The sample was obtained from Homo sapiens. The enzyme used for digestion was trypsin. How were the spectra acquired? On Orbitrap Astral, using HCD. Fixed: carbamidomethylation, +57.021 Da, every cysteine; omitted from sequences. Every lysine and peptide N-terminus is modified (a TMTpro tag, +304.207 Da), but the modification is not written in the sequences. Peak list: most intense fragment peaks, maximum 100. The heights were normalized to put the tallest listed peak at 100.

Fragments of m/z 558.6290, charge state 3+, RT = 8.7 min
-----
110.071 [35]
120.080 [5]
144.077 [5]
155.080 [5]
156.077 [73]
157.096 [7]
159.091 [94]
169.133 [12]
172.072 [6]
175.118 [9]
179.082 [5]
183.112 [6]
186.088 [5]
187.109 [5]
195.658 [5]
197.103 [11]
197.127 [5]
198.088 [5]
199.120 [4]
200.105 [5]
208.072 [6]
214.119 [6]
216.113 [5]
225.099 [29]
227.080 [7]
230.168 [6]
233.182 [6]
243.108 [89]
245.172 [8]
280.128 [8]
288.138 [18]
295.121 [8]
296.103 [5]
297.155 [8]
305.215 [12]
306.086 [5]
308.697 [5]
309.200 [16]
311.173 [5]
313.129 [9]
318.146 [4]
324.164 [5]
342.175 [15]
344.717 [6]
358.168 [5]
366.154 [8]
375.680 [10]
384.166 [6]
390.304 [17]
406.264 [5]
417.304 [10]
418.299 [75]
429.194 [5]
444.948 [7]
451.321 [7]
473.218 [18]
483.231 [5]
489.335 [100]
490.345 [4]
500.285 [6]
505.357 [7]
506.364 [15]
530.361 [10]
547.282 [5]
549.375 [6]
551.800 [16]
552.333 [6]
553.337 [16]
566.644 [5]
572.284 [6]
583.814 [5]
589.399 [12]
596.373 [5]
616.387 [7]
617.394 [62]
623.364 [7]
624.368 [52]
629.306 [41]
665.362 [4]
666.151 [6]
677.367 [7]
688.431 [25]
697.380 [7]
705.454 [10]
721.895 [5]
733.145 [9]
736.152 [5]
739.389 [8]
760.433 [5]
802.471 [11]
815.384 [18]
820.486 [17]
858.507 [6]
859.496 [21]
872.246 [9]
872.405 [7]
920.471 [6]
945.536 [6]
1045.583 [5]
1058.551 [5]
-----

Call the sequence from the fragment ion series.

Converting the precursor at m/z 558.6290 (3+) to neutral mass gives 1672.865 Da.

Take water plus a proton (19.018) as the start and read the y series from the C-terminus:
y1 156.077: +137.059 = H
y2 243.108: +87.031 = S
y3 342.175: +99.067 = V
y4 473.218: +131.043 = M
y5 572.284: +99.066 = V
y6 629.306: +57.022 = G
y7 815.384: +186.078 = W
y8 872.405: +57.021 = G
From the final y ion to the full peptide (MH+): 801.47 = a stretch of undetermined residues

b-ion ladder, read starting at the N-terminus, from a single proton (1.007):
b1 418.299: +417.292 = L/I with the terminal +304.21
b2 489.335: +71.036 = A
b3 617.394: +128.059 = Q
b4 688.431: +71.037 = A
b5 802.471: +114.040 = N
b6 859.496: +57.025 = G
b7 1045.583: +186.087 = W

The assignment is LAQANGWGVMVSH, and calculation gives its mass as 1672.868 Da. Telling L from I takes more than these masses.

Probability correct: 99%
Interpreted peaks: y1 (156.077) | y2 (243.108) | y3 (342.175) | y4 (473.218) | y5 (572.284) | y6 (629.306) | y7 (815.384) | y8 (872.405) | b1 (418.299) | b2 (489.335) | b3 (617.394) | b4 (688.431) | b5 (802.471) | b6 (859.496) | b7 (1045.583) | y2-H2O (225.099) | y3-H2O (324.164) | a1 (390.304) | a3 (589.399) | int NG-CO (144.077) | int GV (157.096) | int NG (172.072) | int AN (186.088) | int VS (187.109) | int AQ (200.105) | int GVM (288.138) | int MVS (318.146) | immonium H (110.071) | immonium W (159.091) | intact tag (305.215)